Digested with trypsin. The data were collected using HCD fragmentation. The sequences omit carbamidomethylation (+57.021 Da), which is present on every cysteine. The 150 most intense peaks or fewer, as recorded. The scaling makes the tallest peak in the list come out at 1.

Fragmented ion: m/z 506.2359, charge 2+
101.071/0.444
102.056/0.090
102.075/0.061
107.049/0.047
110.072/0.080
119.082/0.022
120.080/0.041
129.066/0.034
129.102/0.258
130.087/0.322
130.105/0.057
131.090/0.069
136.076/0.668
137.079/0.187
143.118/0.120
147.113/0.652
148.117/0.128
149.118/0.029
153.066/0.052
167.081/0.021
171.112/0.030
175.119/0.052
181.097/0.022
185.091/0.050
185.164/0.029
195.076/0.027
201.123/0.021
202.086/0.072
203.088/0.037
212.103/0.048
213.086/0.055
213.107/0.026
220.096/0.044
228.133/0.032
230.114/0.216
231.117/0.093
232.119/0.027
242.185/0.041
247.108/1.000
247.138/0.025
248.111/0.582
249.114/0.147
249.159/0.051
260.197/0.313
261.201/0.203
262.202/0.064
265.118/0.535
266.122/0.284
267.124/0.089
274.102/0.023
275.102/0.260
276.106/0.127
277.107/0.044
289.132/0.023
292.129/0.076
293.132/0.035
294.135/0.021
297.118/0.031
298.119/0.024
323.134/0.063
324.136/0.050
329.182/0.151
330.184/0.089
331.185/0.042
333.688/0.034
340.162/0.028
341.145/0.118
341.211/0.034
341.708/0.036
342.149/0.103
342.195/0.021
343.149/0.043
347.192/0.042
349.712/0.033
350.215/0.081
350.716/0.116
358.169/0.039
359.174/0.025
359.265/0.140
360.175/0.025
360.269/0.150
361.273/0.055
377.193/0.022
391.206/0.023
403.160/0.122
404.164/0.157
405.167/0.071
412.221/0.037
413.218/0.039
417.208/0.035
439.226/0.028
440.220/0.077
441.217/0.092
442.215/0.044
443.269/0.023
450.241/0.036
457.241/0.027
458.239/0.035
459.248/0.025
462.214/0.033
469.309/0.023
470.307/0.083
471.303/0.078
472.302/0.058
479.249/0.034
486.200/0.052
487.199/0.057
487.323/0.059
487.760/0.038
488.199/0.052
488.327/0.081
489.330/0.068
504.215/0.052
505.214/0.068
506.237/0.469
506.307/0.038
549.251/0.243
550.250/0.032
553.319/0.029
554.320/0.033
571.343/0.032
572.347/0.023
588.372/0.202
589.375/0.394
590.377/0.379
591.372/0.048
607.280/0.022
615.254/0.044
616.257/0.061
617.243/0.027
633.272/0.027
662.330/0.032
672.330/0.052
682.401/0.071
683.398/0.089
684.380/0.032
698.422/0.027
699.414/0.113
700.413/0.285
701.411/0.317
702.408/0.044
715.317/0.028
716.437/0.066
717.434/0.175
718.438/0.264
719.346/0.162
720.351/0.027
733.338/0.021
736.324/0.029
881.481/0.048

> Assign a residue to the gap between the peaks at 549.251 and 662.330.
The separation is 113.079, consistent with leucine or isoleucine (L/I) at residue mass 113.084.

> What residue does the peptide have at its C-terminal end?
Residue: lysine (K).

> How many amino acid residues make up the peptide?
Residue count: 9.

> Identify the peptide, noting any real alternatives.
  EYGISDAEK, probability 99%

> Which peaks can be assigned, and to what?
136.076: immonium Y; 147.113: y1; 265.118: a2; 130.087: y1-NH3; 275.102: b2-H2O; 129.102: y1-H2O; 549.251: y5; 137.079: immonium Y 13C; 719.346: y7; 329.182: y3-H2O; 148.117: y1 13C; 102.056: a1; 131.090: y1-NH3 13C; 130.105: y1-H2O 13C; 347.192: y3; 462.214: y4; 550.250: y5 13C; 662.330: y6; 736.324: b7; 720.351: y7 13C; 360.175: y7^2+; 274.102: int. SDA

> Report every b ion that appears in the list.
b7.

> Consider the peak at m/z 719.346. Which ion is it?
The ion at m/z 719.346 is y7, corresponding to the last 7 residues (GISDAEK), charge 1+.